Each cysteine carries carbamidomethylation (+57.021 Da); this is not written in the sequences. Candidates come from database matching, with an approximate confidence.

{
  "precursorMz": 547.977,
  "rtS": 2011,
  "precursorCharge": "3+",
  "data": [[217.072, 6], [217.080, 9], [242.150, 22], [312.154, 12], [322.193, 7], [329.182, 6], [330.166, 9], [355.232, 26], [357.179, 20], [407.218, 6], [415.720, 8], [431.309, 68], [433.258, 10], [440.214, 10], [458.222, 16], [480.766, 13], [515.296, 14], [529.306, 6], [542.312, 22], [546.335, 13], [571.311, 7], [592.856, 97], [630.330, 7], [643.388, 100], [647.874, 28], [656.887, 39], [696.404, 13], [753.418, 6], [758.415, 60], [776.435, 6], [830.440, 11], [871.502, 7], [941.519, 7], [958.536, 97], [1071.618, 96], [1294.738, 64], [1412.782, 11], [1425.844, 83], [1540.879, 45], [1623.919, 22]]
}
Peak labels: y_5 (643.388), y_10^2 (592.856), y_8 (958.536), y_9 (1071.618), y_12 (1425.844), y_3 (431.309), y_11-H2O (1294.738), y_6 (758.415), y_13 (1540.879), y_11^2 (656.887), y_11-H2O^2 (647.874), internal LQL (355.232), internal LQ (242.150), precursor-NH3^3 (542.312), internal DLQ (357.179), b_4 (458.222), y_4 (546.335), b_3-H2O (312.154), b_4-H2O (440.214), b_3 (330.166), b_2 (217.080), y_5^2 (322.193), y_7 (871.502), b_5 (571.311), y_8-NH3 (941.519), y_4-NH3 (529.306), b_7-H2O (753.418)
Best candidate: TDLQLISIDPDKRK
Match confidence: high
Modifications: none; Molecular formula: C71H124N20O24; Theoretical neutral mass: 1640.9097 Da; Cleavages seen: 11 of 13; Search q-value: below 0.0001; Protein match: N-acetyl-gamma-glutamyl-phosphate reductase (argC, B8H555); Protein's organism: Caulobacter vibrioides

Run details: The sample is from Caulobacter vibrioides NA1000. Recorded for this sample: strain: NA1000; material: whole cells. Peptides were produced with trypsin as the protease. Tandem mass spectra were obtained on timsTOF Pro.